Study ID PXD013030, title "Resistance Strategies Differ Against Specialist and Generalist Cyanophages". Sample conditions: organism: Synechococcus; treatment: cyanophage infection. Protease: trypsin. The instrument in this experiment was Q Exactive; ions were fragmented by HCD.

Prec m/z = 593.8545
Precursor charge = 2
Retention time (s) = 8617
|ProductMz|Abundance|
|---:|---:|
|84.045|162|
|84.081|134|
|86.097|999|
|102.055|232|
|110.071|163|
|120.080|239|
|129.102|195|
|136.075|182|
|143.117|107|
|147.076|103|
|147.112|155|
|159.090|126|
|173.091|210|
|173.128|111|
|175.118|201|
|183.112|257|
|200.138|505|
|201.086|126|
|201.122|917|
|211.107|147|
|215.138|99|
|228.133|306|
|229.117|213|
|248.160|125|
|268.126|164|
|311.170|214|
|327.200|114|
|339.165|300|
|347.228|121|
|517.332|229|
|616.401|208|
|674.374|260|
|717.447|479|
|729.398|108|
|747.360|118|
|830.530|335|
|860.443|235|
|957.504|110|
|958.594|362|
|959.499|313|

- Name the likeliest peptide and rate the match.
  EVGALTVGIVTK
Posterior probability: 99%

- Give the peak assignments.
  84.045	imm E-H2O
84.081	imm K-NH3
86.097	imm L/I
102.055	a1
129.102	y1-H2O
147.112	y1
201.122	a2
211.107	b2-H2O
215.138	internal LT
228.133	internal VGA
229.117	b2
248.160	y2
268.126	b3-H2O
339.165	b4-H2O
347.228	y3
517.332	y5
616.401	y6
717.447	y7
830.530	y8
958.594	y10